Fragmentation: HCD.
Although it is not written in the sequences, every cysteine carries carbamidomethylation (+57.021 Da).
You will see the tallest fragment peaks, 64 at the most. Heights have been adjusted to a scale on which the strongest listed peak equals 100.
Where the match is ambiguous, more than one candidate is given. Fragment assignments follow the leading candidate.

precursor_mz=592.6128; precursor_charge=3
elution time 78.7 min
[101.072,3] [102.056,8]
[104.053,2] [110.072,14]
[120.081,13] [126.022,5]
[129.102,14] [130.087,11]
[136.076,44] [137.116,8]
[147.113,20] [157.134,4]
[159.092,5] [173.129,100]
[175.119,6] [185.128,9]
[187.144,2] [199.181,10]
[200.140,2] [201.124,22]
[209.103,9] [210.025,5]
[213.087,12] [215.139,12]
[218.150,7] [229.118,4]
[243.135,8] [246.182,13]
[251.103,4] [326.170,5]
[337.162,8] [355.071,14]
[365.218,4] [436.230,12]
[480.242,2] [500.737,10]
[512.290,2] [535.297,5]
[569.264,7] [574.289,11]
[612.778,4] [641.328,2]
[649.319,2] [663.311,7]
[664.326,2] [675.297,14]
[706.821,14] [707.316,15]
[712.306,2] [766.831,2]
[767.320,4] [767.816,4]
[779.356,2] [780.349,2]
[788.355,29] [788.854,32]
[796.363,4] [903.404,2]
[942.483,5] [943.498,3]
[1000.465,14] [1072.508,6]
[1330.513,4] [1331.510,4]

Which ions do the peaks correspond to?
102.056 is Imm-E, 110.072 is Imm-H, 120.081 is Imm-F, 129.102 is y1-H2O, 130.087 is y1-NH3, 136.076 is Imm-Y, 147.113 is y1, 173.129 is a2, 201.124 is b2, 229.118 is int EV, 246.182 is y2, 251.103 is int YS, 500.737 is y8++, 569.264 is y9++, 612.778 is y10++, 663.311 is y11++, 706.821 is y12++, 707.316 is y12++ isotope, 779.356 is y6-NH3, 788.355 is y13++, 788.854 is y13++ isotope, 796.363 is y6, 1000.465 is y8

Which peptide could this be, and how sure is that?
SLYSTSHGFYEEEVK
Assignment confidence: 99%

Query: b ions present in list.
b2.

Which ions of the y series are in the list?
y1, y2, y6, y8, y9, y10, y11, y12 and y13.

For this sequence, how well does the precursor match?
By calculation the m/z is 592.6089, which means an error of +6.5 ppm.

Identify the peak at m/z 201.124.
The identity of the m/z 201.124 peak is b2: the first 2 residues (SL), charge 1+.